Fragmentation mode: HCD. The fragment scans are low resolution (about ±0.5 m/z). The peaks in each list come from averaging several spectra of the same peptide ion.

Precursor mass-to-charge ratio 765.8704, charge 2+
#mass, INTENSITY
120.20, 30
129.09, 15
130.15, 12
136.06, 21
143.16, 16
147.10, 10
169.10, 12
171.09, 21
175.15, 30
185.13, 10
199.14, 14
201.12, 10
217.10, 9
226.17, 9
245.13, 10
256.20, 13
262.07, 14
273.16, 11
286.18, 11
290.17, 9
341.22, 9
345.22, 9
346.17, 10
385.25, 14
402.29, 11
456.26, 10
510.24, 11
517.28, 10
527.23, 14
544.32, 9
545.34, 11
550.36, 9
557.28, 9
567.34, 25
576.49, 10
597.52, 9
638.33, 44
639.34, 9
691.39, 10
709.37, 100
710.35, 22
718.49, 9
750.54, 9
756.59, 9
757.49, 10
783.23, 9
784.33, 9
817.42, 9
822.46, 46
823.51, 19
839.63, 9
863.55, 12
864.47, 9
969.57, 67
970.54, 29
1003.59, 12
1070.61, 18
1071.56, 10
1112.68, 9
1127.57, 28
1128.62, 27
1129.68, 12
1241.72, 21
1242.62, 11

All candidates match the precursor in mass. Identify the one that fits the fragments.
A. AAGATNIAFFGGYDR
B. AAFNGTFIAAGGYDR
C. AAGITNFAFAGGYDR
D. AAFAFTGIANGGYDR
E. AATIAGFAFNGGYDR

B - AAFNGTFIAAGGYDR.

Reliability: almost certain
Annotation: imm F 120.20 | imm Y 136.06 | b2 143.16 | y1 175.15 | y2-NH3 or b3-NH3 273.16 | y2 or b3 290.17 | y4 510.24 | b6-H2O 544.32 | b6-NH3 545.34 | y5 567.34 | y6 638.33 | y6 isotope 639.34 | b7-H2O or y7-H2O 691.39 | y7 709.37 | y7 isotope 710.35 | y8 822.46 | y8 isotope 823.51 | y9 969.57 | y9 isotope 970.54 | b11-H2O 1003.59 | y10 1070.61 | y10 isotope 1071.56 | y11 1127.57 | y12 or b13 1241.72